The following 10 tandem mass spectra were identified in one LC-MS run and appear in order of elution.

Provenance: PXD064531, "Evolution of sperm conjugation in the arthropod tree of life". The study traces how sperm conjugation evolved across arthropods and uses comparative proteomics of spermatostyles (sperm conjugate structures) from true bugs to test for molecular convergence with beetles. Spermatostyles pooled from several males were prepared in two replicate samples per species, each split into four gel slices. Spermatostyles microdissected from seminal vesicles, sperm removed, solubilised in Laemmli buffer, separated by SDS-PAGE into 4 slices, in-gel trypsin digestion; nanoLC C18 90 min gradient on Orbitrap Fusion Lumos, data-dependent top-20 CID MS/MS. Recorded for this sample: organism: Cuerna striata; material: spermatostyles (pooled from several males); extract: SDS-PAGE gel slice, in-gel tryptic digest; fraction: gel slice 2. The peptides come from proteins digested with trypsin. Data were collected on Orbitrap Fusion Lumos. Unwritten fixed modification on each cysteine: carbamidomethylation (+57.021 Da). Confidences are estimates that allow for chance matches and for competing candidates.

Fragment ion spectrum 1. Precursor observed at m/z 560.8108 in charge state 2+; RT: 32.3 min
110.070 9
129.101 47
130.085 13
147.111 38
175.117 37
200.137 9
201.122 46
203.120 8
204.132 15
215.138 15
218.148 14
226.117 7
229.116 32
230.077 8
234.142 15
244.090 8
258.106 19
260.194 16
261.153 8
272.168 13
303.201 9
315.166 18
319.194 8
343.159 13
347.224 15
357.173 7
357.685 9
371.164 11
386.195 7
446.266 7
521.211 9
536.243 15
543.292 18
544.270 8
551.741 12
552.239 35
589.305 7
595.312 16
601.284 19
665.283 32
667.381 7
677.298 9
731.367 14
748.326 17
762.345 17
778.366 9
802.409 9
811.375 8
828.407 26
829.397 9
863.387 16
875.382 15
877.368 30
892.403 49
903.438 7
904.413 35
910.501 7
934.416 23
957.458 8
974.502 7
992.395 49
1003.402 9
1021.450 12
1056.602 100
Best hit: RM[Oxidation]NTLVATAK (prob. 90%)
Intensity explained: 18%
Bond coverage: 3 of 9
Protein: Proline dehydrogenase (g.11201, A0A1B6GEX6)
Measured neutral mass: 1119.607 Da
Residues whose order the peaks leave open: R1-A7
Assignments: 129.10 y1-H2O, 130.09 y1-NH3, 147.11 y1, 200.14 y2-H2O, 201.12 y2-NH3, 218.15 y2, 319.19 y3, 667.38 b6-CH4SO, 802.41 b7, 910.50 b9-CH4SO, 974.50 b9
Likely also present: VENLEM[Oxidation]QNK (2+), giving 229.12 b2, 261.15 y2, 343.16 b3, 536.24 y4, 665.28 y5, 778.37 y6, 1021.45 y8

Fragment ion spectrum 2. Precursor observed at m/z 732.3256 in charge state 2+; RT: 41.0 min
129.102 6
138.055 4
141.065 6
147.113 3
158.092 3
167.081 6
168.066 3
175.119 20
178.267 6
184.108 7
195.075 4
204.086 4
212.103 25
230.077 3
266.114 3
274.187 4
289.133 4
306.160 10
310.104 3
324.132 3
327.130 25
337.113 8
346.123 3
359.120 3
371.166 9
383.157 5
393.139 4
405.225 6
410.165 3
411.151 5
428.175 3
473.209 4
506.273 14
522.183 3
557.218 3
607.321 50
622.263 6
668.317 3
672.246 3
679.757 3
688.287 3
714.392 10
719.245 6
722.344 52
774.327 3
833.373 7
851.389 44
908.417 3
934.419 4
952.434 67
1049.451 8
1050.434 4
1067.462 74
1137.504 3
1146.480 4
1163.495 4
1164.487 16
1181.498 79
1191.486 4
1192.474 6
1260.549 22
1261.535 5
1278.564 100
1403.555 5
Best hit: ANPNDTEDTTVMR (prob. 99%)
Intensity explained: 81%
Bond coverage: 11 of 12
Measured neutral mass: 1462.637 Da
Residues whose order the peaks leave open: A1-N2
Assignments: 158.09 a2, 175.12 y1, 184.11 int(NP-CO), 212.10 int(NP), 230.08 int(ND), 266.11 b3-NH3, 289.13 y2-NH3, 306.16 y2, 327.13 int(PND), 346.12 int(DTE), 405.23 y3, 428.18 int(PNDT), 506.27 y4, 557.22 int(PNDTE), 607.32 y5, 672.25 int(PNDTED), 688.29 y12-NH3(2+), 722.34 y6, 833.37 y7-H2O, 851.39 y7, 934.42 y8-H2O, 952.43 y8, 1049.45 y9-H2O, 1050.43 y9-NH3, 1067.46 y9, 1163.50 y10-H2O, 1164.49 y10-NH3, 1181.50 y10, 1260.55 y11-H2O, 1261.54 y11-NH3, 1278.56 y11

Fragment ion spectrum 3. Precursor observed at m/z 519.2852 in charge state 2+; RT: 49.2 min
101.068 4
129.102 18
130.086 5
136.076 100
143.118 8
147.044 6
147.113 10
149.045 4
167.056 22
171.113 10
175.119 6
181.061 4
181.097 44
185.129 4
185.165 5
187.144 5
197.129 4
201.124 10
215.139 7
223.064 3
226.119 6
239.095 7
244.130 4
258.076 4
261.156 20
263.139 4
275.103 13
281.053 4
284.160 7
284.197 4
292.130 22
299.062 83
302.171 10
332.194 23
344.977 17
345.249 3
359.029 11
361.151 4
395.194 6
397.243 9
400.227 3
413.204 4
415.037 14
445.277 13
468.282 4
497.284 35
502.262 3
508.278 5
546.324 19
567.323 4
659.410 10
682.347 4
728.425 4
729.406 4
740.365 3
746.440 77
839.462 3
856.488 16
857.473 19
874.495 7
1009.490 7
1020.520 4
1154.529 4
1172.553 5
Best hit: YQSLTLANK (prob. 99%)
Intensity explained: 53%
Bond coverage: 8 of 8
Protein: Cyclic nucleotide-binding domain-containing protein (g.23208, A0A1B6ENL3)
Measured neutral mass: 1036.556 Da
Residues whose order the peaks leave open: none
Assignments: 129.10 y1-H2O, 130.09 y1-NH3, 136.08 immonium Y, 147.11 y1, 185.13 int(LA), 187.14 int(LT-CO), 197.13 int(LT-H2O), 201.12 int(SL), 215.14 int(LT), 244.13 y2-NH3, 261.16 y2, 275.10 b2-NH3, 284.16 int(SLT-H2O), 292.13 b2, 302.17 int(SLT), 332.19 y3, 361.15 b3-H2O, 445.28 y4, 546.32 y5, 659.41 y6, 728.43 y7-H2O, 746.44 y7, 856.49 y8-H2O, 857.47 y8-NH3, 874.50 y8

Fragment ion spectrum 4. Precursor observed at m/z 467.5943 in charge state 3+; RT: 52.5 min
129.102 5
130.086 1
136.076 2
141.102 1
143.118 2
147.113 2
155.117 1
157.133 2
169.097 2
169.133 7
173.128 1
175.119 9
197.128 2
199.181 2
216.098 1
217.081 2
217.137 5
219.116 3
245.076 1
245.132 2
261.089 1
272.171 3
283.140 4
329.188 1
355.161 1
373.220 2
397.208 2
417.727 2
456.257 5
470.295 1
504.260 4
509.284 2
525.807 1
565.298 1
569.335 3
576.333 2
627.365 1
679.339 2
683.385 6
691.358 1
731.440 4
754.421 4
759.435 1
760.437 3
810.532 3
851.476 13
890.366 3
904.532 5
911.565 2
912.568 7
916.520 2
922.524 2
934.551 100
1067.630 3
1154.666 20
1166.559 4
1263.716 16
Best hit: M[Oxidation]VSQEGILRPVR (prob. 90%)
Intensity explained: 15%
Bond coverage: 6 of 11
Measured neutral mass: 1399.761 Da
Residues whose order the peaks leave open: G6-V11
Assignments: 175.12 y1, 219.12 a2, 470.30 y8(2+), 525.81 y9-NH3(2+), 627.37 y11(2+), 810.53 y7, 1067.63 y9, 1154.67 y10

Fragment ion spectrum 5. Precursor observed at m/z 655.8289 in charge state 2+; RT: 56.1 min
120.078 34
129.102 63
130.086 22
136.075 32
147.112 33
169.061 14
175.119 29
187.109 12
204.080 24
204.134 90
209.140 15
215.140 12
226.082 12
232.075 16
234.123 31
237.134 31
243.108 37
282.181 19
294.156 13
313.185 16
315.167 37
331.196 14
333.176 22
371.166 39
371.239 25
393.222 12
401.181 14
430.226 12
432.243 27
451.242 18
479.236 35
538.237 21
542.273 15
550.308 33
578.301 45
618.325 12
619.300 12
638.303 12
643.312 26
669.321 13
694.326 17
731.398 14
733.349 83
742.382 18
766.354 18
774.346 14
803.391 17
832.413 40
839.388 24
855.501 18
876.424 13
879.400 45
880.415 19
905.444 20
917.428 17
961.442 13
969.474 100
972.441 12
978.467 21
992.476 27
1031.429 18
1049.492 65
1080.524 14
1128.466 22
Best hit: GQGVHVWDVEGK (prob. 99%)
Intensity explained: 54%
Bond coverage: 8 of 11
Measured neutral mass: 1309.643 Da
Residues whose order the peaks leave open: G1-G3, W7-D8
Assignments: 129.10 y1-H2O, 130.09 y1-NH3, 147.11 y1, 169.06 b2-NH3, 187.11 y2-NH3, 204.13 y2, 209.14 int(VH-CO), 226.08 b3-NH3, 237.13 int(VH), 243.11 b3, 294.16 int(GVH), 315.17 y3-H2O, 333.18 y3, 393.22 int(GVHV), 401.18 int(VWD), 432.24 y4, 451.24 a5, 479.24 b5, 538.24 int(HVWD), 550.31 a6, 578.30 b6, 733.35 y6, 832.41 y7, 879.40 b8, 961.44 b9-NH3, 969.47 y8, 978.47 b9

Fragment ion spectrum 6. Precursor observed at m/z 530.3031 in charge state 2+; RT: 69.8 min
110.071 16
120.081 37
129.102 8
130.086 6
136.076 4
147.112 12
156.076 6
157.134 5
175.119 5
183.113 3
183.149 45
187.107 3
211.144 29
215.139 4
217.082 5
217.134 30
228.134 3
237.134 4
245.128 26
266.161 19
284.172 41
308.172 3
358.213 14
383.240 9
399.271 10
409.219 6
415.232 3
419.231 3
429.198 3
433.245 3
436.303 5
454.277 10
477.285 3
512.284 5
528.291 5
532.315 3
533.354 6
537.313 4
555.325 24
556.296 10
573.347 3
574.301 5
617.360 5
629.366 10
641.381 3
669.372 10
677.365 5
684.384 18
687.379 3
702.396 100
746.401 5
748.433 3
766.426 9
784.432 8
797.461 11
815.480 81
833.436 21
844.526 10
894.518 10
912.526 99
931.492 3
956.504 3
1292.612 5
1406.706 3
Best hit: FPLFTAVHK (prob. 99%)
Intensity explained: 78%
Bond coverage: 8 of 8
Measured neutral mass: 1058.592 Da
Residues whose order the peaks leave open: none
Assignments: 110.07 immonium H, 120.08 immonium F, 129.10 y1-H2O, 130.09 y1-NH3, 147.11 y1, 183.15 int(PL-CO), 211.14 int(PL), 217.13 a2, 237.13 int(VH), 245.13 b2, 266.16 y2-H2O, 284.17 y2, 308.17 int(AVH), 358.21 b3, 383.24 y3, 409.22 int(TAVH), 419.23 int(FTAV), 433.25 int(LFTA), 454.28 y4, 537.31 y5-H2O, 555.33 y5, 629.37 int(PLFTAV), 677.37 b6, 684.38 y6-H2O, 702.40 y6, 797.46 y7-H2O, 815.48 y7, 894.52 y8-H2O, 912.53 y8

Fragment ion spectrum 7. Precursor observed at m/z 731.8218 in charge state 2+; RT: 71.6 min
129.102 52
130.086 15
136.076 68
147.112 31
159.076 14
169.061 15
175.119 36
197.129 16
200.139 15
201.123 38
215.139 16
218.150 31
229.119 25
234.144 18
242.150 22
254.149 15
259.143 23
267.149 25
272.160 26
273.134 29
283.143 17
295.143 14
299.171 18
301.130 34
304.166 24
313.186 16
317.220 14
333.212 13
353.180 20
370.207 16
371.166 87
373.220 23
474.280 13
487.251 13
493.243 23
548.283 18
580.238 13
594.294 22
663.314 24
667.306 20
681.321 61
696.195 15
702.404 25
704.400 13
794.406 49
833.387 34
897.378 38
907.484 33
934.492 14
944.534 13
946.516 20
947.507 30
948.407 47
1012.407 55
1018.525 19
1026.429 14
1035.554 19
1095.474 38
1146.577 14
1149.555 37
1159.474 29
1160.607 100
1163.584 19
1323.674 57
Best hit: VGFFDSM[Oxidation]DCAVAK (prob. 99%)
Intensity explained: 29%
Bond coverage: 8 of 12
Measured neutral mass: 1461.629 Da
Residues whose order the peaks leave open: V1-F3, S6-M7, C9-A10
Assignments: 129.10 a2, 130.09 y1-NH3, 147.11 y1, 200.14 y2-H2O, 201.12 y2-NH3, 218.15 y2, 242.15 int(AVA), 304.17 b3, 317.22 y3, 548.28 y5, 580.24 y10(2+), 663.31 y6, 897.38 y8, 948.41 y9-CH4SO, 1012.41 y9, 1095.47 y10-CH4SO, 1159.47 y10
Likely also present: GQIQQLISTCVSK (2+), giving 234.14 y2, 299.17 b3, 333.21 y3, 493.24 y4, 594.29 y5, 681.32 y6, 794.41 y7, 907.48 y8, 1035.55 y9

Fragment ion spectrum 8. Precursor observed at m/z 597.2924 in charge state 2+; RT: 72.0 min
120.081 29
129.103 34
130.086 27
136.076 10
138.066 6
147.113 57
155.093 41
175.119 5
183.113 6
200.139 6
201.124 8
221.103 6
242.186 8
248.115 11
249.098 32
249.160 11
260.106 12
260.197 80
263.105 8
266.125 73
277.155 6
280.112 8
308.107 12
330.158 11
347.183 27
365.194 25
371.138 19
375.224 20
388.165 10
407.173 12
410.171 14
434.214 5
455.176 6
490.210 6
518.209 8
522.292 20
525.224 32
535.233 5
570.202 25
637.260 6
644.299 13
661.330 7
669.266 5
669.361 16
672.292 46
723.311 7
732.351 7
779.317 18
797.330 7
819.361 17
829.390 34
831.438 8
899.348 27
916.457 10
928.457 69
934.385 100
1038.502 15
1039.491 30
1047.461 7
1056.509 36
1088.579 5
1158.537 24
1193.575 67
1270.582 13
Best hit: HQVCFFDLK (prob. 99%)
Intensity explained: 77%
Bond coverage: 8 of 8
Protein: PPIase cyclophilin-type domain-containing protein (g.29713, A0A1B6EKL9)
Measured neutral mass: 1192.570 Da
Residues whose order the peaks leave open: none
Assignments: 120.08 immonium F, 129.10 y1-H2O, 130.09 y1-NH3, 147.11 y1, 242.19 y2-H2O, 248.12 b2-H2O, 249.10 b2-NH3, 260.11 int(VC), 260.20 y2, 263.11 int(FD), 266.13 b2, 280.11 int(CF-CO), 308.11 int(CF), 347.18 b3-H2O, 365.19 b3, 375.22 y3, 388.17 int(QVC), 407.17 int(VCF), 410.17 int(FFD), 455.18 int(CFF), 522.29 y4, 525.22 b4, 535.23 int(QVCF), 570.20 int(CFFD), 644.30 a5, 669.36 y5, 672.29 b5, 819.36 b6, 829.39 y6, 928.46 y7, 934.39 b7, 1038.50 y8-H2O, 1039.49 y8-NH3, 1056.51 y8, 1193.58 precursor

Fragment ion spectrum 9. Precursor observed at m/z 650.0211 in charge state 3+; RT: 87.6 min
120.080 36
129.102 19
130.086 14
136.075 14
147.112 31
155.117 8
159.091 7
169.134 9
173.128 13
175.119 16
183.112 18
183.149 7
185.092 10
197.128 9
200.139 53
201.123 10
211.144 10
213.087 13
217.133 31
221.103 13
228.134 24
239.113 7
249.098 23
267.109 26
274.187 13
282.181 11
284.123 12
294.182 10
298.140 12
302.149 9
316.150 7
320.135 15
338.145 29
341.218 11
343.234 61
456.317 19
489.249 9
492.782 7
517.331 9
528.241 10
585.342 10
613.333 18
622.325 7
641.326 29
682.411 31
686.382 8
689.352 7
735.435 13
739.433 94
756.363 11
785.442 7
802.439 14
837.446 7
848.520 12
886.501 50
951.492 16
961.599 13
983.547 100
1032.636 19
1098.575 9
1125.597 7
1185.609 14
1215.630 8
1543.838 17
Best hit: NLLPALHTHPTM[Oxidation]QLAFK (prob. 90%)
Intensity explained: 22%
Bond coverage: 6 of 16
Protein: Uncharacterized protein (g.21069, A0A1B6ENF8)
Measured neutral mass: 1947.041 Da
Residues whose order the peaks leave open: N1-L2, P4-H9, P10-L14
Assignments: 120.08 immonium F, 129.10 y1-H2O, 130.09 y1-NH3, 147.11 y1, 183.11 y3(2+), 200.14 a2, 228.13 b2, 294.18 y2, 341.22 b3, 951.49 y8, 1125.60 y10-CH4SO, 1543.84 y14-CH4SO
Likely also present: LSDPFGPELPVK (2+), giving 201.12 b2, 316.15 b3, 343.23 y3, 456.32 y4, 682.41 y6, 739.43 y7, 886.50 y8, 1098.58 y10, 1185.61 y11

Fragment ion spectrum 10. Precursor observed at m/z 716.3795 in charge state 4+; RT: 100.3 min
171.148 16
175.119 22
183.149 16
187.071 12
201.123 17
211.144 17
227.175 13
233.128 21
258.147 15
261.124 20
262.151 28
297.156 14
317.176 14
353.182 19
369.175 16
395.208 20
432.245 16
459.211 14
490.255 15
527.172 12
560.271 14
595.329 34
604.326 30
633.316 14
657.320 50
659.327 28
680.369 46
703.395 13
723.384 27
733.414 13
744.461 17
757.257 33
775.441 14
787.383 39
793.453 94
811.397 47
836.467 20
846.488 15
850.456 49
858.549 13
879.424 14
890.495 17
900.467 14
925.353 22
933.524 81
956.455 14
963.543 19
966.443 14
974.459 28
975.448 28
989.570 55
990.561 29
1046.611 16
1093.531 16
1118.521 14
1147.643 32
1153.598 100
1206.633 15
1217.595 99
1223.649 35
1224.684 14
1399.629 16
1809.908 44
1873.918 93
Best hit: LTAISHGLPVPPLFSDPGYLQSLHM[Oxidation]R (prob. 90%)
Intensity explained: 46%
Bond coverage: 9 of 25
Measured neutral mass: 2861.489 Da
Residues whose order the peaks leave open: L1-G7, P9-V10, P11-D16, P17-Y19, S22-L23, H24-M25
Assignments: 175.12 y1, 459.21 y3, 560.27 int(PLFSD), 595.33 y5-CH4SO, 657.32 int(PPLFSD), 659.33 y5, 680.37 b7, 723.38 y6-CH4SO, 775.44 b8-H2O, 787.38 y6, 793.45 b8, 836.47 y7-CH4SO, 900.47 y7, 989.57 b10, 1153.60 y10-CH4SO, 1217.60 y10, 1809.91 y16-CH4SO, 1873.92 y16